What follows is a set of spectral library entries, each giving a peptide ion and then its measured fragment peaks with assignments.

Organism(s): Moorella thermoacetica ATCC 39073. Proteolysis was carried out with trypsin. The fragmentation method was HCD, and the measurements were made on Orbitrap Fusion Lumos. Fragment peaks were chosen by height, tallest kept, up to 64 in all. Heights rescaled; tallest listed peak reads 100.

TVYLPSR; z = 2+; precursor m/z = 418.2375
1) Mz 120.081 Int 6
2) Mz 128.107 Int 5
3) Mz 129.103 Int 13
4) Mz 130.087 Int 6
5) Mz 132.081 Int 4
6) Mz 136.076 Int 26 Y immonium
7) Mz 145.097 Int 26
8) Mz 147.113 Int 10
9) Mz 155.118 Int 2
10) Mz 157.134 Int 3
11) Mz 158.093 Int 6 y1-17
12) Mz 159.091 Int 6
13) Mz 170.060 Int 10
14) Mz 173.093 Int 8
15) Mz 173.129 Int 100 a2
16) Mz 175.119 Int 31 y1
17) Mz 178.244 Int 3
18) Mz 185.092 Int 2 internal PS
19) Mz 187.145 Int 3
20) Mz 197.129 Int 3
21) Mz 200.103 Int 3
22) Mz 201.124 Int 17 b2
23) Mz 202.123 Int 2
24) Mz 215.139 Int 2
25) Mz 229.131 Int 3
26) Mz 233.166 Int 2
27) Mz 242.150 Int 2
28) Mz 243.134 Int 3
29) Mz 245.124 Int 3 y2-17
30) Mz 249.160 Int 12 internal YL-28
31) Mz 258.146 Int 2
32) Mz 261.157 Int 3
33) Mz 272.171 Int 8
34) Mz 277.156 Int 4 internal YL
35) Mz 286.152 Int 3
36) Mz 294.181 Int 14
37) Mz 299.171 Int 4
38) Mz 303.178 Int 25
39) Mz 323.682 Int 3
40) Mz 324.167 Int 3
41) Mz 341.193 Int 2 y3-18
42) Mz 342.177 Int 24 y3-17
43) Mz 353.184 Int 2
44) Mz 354.167 Int 2
45) Mz 359.204 Int 31 y3
46) Mz 364.187 Int 2 b3
47) Mz 371.193 Int 3
48) Mz 374.213 Int 2
49) Mz 405.214 Int 6
50) Mz 423.225 Int 4
51) Mz 455.264 Int 2 y4-17
52) Mz 472.289 Int 15 y4
53) Mz 536.310 Int 8
54) Mz 617.340 Int 3 y5-18
55) Mz 618.331 Int 2 y5-17
56) Mz 623.316 Int 2
57) Mz 635.352 Int 88 y5
58) Mz 646.356 Int 4
59) Mz 647.341 Int 10
60) Mz 648.336 Int 2
61) Mz 649.333 Int 3
62) Mz 664.368 Int 7
63) Mz 734.422 Int 2 y6
64) Mz 735.406 Int 6
Certainty: 0.98

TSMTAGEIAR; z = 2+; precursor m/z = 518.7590
1) Mz 110.072 Int 11
2) Mz 120.081 Int 5
3) Mz 129.102 Int 13
4) Mz 130.087 Int 6
5) Mz 136.076 Int 8
6) Mz 143.082 Int 10
7) Mz 147.113 Int 9
8) Mz 149.045 Int 7
9) Mz 158.093 Int 6 y1-17
10) Mz 160.080 Int 4
11) Mz 161.092 Int 22 a2
12) Mz 167.056 Int 4
13) Mz 171.076 Int 5 b2-18
14) Mz 171.150 Int 4
15) Mz 173.092 Int 5 internal TA
16) Mz 175.119 Int 38 y1
17) Mz 178.237 Int 4
18) Mz 178.257 Int 5
19) Mz 189.087 Int 20 b2
20) Mz 191.085 Int 4
21) Mz 201.123 Int 8
22) Mz 205.101 Int 6 internal MT-28
23) Mz 213.124 Int 5
24) Mz 215.085 Int 4 internal MT-18
25) Mz 233.094 Int 7 internal MT
26) Mz 246.155 Int 6 y2
27) Mz 281.051 Int 5
28) Mz 289.132 Int 12
29) Mz 299.062 Int 31
30) Mz 302.117 Int 13 b3-18
31) Mz 320.128 Int 4 b3
32) Mz 344.976 Int 7
33) Mz 359.028 Int 4
34) Mz 359.241 Int 13 y3
35) Mz 388.116 Int 7
36) Mz 388.203 Int 4
37) Mz 403.165 Int 4 b4-18
38) Mz 415.037 Int 7
39) Mz 415.713 Int 6 y8-18^2
40) Mz 425.184 Int 4
41) Mz 459.229 Int 5 y9-18^2
42) Mz 477.747 Int 7
43) Mz 478.242 Int 4
44) Mz 488.282 Int 6 y4
45) Mz 490.278 Int 8
46) Mz 500.274 Int 4
47) Mz 509.742 Int 10
48) Mz 510.265 Int 5
49) Mz 545.304 Int 55 y5
50) Mz 561.317 Int 6
51) Mz 590.290 Int 7
52) Mz 615.347 Int 4
53) Mz 616.342 Int 70 y6
54) Mz 632.358 Int 6
55) Mz 673.359 Int 4
56) Mz 689.355 Int 6
57) Mz 699.379 Int 4 y7-18
58) Mz 715.397 Int 5
59) Mz 717.389 Int 100 y7
60) Mz 727.373 Int 6
61) Mz 830.423 Int 7 y8-18
62) Mz 848.430 Int 56 y8
63) Mz 918.443 Int 4 y9-17
64) Mz 935.462 Int 12 y9
Certainty: 0.99

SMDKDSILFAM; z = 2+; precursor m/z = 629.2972
1) Mz 120.081 Int 100 F immonium
2) Mz 136.076 Int 37
3) Mz 150.059 Int 37 y1
4) Mz 153.103 Int 9
5) Mz 175.119 Int 15
6) Mz 178.243 Int 12
7) Mz 185.165 Int 16
8) Mz 191.118 Int 18
9) Mz 201.105 Int 10
10) Mz 201.124 Int 10
11) Mz 219.113 Int 26
12) Mz 221.096 Int 27 y2
13) Mz 232.140 Int 23
14) Mz 233.165 Int 12
15) Mz 261.159 Int 9
16) Mz 265.118 Int 41
17) Mz 270.108 Int 9
18) Mz 285.124 Int 12
19) Mz 288.134 Int 9
20) Mz 293.113 Int 60
21) Mz 298.104 Int 33
22) Mz 330.144 Int 35
23) Mz 332.197 Int 9 internal LFA
24) Mz 334.141 Int 9
25) Mz 341.145 Int 14
26) Mz 344.128 Int 23
27) Mz 347.168 Int 8
28) Mz 369.140 Int 29
29) Mz 373.184 Int 8
30) Mz 383.192 Int 10
31) Mz 392.181 Int 8
32) Mz 398.206 Int 13
33) Mz 401.177 Int 13
34) Mz 401.220 Int 20
35) Mz 411.187 Int 19
36) Mz 417.177 Int 16
37) Mz 427.159 Int 13
38) Mz 429.214 Int 20
39) Mz 445.171 Int 32 b4-17
40) Mz 471.185 Int 11
41) Mz 472.255 Int 8
42) Mz 488.213 Int 20
43) Mz 498.195 Int 13
44) Mz 513.234 Int 19
45) Mz 516.207 Int 23
46) Mz 517.311 Int 16
47) Mz 530.262 Int 13
48) Mz 558.256 Int 18
49) Mz 577.227 Int 10 b5
50) Mz 584.269 Int 11
51) Mz 601.299 Int 25
52) Mz 717.431 Int 25
53) Mz 718.430 Int 30
54) Mz 744.400 Int 12
55) Mz 759.334 Int 10 b7-18
56) Mz 777.345 Int 29 b7
57) Mz 815.437 Int 18
58) Mz 864.497 Int 24
59) Mz 865.499 Int 49
60) Mz 872.417 Int 10 b8-18
61) Mz 890.432 Int 36 b8
62) Mz 963.561 Int 13
63) Mz 964.567 Int 38
64) Mz 1029.533 Int 18
Certainty: 0.99